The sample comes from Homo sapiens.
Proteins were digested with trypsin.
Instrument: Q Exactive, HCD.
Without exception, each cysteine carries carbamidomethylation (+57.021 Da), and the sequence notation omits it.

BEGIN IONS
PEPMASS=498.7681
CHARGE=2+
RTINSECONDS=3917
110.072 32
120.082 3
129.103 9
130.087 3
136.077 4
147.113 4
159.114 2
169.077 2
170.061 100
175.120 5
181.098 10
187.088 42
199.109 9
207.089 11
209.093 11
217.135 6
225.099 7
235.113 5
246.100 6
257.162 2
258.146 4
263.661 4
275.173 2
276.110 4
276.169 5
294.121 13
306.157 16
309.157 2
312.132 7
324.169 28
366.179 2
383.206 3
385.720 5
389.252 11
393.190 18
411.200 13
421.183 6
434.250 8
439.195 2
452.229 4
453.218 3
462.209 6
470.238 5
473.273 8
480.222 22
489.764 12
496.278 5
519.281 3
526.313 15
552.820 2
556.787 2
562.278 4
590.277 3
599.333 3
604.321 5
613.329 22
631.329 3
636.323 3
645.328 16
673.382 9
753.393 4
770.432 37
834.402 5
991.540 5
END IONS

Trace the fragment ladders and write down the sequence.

The precursor at m/z 498.7681 with charge 2+ has a neutral mass of 995.522 Da.

From a start of water plus a proton (19.018), the y ions read from the C-terminal end:
y1 175.120: +156.102 = R
y2 276.169: +101.049 = T
y3 389.252: +113.083 = L/I
y4 526.313: +137.061 = H
y5 673.382: +147.069 = F
y6 770.432: +97.050 = P
Intact peptide (MH+) less the final y ion: 226.10 = a gap that may be E + P (this step gives no order)

Putting the steps together: [226.10 Da]PFHLTR. This is not a full sequence. L stands for leucine or isoleucine, which have the same mass.

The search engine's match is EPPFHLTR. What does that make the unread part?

EP weighs 226.095, for the gap of 226.10.
The peptide's calculated mass is 995.519 Da.

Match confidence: 0.99
Peak assignments: y1 +R 175.120, y2 +T 276.169, y3 +L 389.252, y4 +H 526.313, y4++ 263.661, y5 +F 673.382, y6 +P 770.432, y6++ 385.720, y7++ +P 434.250, y6-NH3 753.393, b2-H2O 209.093, b4-H2O 453.218, b5-H2O 590.277, a2 199.109, p-H2O++ 489.764, imm H 110.072, imm F 120.082